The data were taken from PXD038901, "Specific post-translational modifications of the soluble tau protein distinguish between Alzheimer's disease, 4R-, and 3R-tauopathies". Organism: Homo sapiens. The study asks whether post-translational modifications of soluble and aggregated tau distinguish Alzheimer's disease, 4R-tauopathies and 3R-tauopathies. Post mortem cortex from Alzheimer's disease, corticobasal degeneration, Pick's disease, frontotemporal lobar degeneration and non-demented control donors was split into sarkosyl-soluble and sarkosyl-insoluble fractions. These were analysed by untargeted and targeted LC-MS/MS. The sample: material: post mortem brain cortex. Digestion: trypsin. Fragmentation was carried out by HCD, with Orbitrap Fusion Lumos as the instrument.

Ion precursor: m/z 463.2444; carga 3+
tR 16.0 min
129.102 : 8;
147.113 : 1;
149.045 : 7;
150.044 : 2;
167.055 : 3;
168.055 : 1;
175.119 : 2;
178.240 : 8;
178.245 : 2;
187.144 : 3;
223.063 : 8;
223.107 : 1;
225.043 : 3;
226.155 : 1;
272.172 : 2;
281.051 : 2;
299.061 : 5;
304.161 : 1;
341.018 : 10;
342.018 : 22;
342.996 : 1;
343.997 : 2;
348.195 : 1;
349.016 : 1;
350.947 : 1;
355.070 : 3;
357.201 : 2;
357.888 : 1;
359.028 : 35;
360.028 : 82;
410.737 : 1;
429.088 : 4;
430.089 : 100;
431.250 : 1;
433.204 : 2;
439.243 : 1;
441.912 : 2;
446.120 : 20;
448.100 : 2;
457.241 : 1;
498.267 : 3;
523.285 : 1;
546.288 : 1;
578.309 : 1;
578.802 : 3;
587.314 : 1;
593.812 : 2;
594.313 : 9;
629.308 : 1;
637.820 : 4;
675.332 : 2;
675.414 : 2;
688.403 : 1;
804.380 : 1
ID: LGREKEELEER (probable, 90%)
Mods: none; Calculated monoisotopic mass: 1386.7103 Da; Protein match: F-box only protein 41 (FBXO41, Q8TF61); Protein positions: 258-268; Taxon: Homo sapiens; Order taken from the database: G2-K5
Peaks accounted for: {"175.119": "y1", "304.161": "y2", "348.195": "b6-H2O++", "357.201": "b6++", "433.204": "y3", "457.241": "prec-H2O+++", "546.288": "y4", "629.308": "y10-NH3++", "637.820": "y10++", "675.332": "y5", "804.380": "y6"}